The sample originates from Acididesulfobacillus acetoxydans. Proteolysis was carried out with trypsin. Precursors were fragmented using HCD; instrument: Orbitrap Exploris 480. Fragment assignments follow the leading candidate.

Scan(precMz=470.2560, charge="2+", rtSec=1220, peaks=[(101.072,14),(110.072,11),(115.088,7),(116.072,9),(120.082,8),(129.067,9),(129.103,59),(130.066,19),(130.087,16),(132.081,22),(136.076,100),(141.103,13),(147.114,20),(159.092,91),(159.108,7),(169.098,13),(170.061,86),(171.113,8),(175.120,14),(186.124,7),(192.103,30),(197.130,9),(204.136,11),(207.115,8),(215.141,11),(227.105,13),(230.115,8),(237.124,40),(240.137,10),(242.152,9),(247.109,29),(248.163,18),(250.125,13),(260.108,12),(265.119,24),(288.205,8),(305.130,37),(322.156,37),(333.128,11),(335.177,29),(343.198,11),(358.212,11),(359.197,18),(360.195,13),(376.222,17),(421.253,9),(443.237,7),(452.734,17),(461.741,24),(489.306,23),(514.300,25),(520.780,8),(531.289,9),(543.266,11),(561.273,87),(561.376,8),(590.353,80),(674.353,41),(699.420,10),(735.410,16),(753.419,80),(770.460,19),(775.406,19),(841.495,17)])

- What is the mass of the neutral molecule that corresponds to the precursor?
  By the relation M = (m/z − 1.00728) × 2, M is 938.497 Da.

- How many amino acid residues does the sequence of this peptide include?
  7 residues long.

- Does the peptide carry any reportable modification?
  No, none to report.

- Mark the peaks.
  y1 +K at 147.114 | y2 +T at 248.163 | y3 +Q at 376.222 | y4 +L at 489.306 | y5 +T at 590.353 | y6 +Y at 753.419 | y1-H2O at 129.103 | y1-NH3 at 130.087 | y3-H2O at 358.212 | y3-NH3 at 359.197 | y6-H2O at 735.410 | a2 at 322.156 | precursor-NH3++ at 461.741 | int. TLQ at 343.198 | immonium Q at 101.072 | immonium Y at 136.076 | immonium W at 159.092

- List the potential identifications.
  1) WYTLQTK - 99%

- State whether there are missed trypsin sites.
  Zero missed sites.

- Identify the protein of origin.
  Arginine utilization regulatory protein RocR (DEACI_1137, A0A8S0WMF0), residues 69 to 75.

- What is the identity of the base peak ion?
  m/z 136.076 corresponds to immonium Y, i.e. the immonium ion of tyrosine.

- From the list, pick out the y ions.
  y1, y2, y3, y4, y5 and y6.